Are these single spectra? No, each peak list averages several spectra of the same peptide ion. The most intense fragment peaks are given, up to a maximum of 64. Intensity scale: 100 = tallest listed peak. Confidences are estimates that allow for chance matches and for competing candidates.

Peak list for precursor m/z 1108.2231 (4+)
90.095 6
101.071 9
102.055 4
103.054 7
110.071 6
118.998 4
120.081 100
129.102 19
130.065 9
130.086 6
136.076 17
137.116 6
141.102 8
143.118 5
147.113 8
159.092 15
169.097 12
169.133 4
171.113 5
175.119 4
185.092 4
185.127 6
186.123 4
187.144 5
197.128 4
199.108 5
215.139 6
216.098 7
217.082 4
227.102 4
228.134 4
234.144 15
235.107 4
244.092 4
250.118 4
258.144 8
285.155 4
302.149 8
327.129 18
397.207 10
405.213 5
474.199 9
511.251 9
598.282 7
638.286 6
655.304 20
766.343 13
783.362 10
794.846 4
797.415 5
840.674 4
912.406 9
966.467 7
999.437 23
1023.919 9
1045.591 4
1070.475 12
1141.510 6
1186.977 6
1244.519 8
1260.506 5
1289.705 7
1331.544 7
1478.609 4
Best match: AKDGEHQTVMM(+15.99)GWTGDNGDPDNFFATLFSCAASEQGSNYSK (confidence 0.50); AKDGEHQTVM(+15.99)MGWTGDNGDPDNFFATLFSCAASEQGSNYSK (confidence 0.50)
The fragments leave the site open.
From protein: Dipeptide-binding protein (dppA, P23847)
Protein positions: 421-461
Organism: Escherichia coli
Peak annotations under the best match: immonium Q 101.071, immonium E 102.055, immonium H 110.071, immonium F 120.081, y1-H2O 129.102, y1-NH3 130.086, immonium Y 136.076, y1 147.113, immonium W 159.092, internal TL-CO 187.144, internal TL-H2O 197.128, y3++ 199.108, internal TL 215.139, internal SE 217.082, y2 234.144, internal FS 235.107, internal PDN 327.129, y3 397.207, internal PDNF 474.199, y4 511.251, y5 598.282, b6 638.286, y6 655.304, b7 766.343, y7 783.362, b14++ 794.846, b23+++ 840.674, y8 912.406, b9 966.467, y9 999.437, b19++ 1023.919, y10 1070.475, y11 1141.510, b22++ 1186.977, b23++ 1260.506, y13 1331.544, y14 1478.609

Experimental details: Organism(s): Escherichia coli. Fragment ions were generated by HCD.